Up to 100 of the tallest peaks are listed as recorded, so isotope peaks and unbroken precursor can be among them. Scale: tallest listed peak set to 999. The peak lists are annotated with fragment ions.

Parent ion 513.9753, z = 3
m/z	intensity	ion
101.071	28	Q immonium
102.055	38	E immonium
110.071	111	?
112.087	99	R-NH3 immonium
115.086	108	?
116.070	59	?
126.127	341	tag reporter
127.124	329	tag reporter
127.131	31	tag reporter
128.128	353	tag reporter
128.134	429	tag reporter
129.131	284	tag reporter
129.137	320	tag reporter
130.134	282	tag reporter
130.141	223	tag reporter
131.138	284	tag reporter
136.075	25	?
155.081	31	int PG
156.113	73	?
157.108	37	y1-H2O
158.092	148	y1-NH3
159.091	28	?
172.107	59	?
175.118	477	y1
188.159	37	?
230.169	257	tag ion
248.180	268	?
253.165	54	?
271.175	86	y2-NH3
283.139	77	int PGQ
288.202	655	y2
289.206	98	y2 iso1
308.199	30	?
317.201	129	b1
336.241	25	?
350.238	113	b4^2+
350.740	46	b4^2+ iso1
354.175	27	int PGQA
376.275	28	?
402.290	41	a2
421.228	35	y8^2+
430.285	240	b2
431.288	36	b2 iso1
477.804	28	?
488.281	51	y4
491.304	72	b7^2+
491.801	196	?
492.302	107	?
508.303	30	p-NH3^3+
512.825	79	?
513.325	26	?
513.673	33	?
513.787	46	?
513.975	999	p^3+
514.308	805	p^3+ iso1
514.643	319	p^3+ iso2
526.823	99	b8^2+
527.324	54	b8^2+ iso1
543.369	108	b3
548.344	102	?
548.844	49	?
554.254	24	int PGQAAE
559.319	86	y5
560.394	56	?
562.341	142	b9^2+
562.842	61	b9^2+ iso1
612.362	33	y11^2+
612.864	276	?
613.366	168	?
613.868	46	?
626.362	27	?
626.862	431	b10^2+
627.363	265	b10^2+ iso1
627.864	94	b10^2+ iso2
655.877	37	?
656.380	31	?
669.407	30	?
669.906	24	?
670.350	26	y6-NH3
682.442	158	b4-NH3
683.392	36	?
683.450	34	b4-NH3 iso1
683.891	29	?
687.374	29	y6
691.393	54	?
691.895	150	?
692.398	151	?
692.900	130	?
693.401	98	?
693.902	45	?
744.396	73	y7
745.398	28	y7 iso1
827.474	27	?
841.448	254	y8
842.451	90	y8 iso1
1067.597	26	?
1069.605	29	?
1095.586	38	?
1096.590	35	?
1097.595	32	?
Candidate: [TMT6plex]-SLLRPGQAAELR
Confidence: near certain
Modifications: a TMT 6/10/11-plex tag on the N-terminus
Calculated monoisotopic mass: 1538.9096 Da
Matched intensity: 76%
Bonds covered: 11 of 11
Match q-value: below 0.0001
Protein: Dedicator of cytokinesis protein 10 (Dock10, Q8BZN6)
Protein positions: 12-23
Organism: Mus musculus

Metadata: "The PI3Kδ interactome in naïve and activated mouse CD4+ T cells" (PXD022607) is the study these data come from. Derived from Mus musculus. Sample conditions: material: CD4+ T cell blasts; extract: streptavidin affinity purification; mixed: p110δ-AviTag vs control pull-down, unstimulated vs TCR-stimulated. Digested with trypsin. Acquisition: HCD on Q Exactive Plus.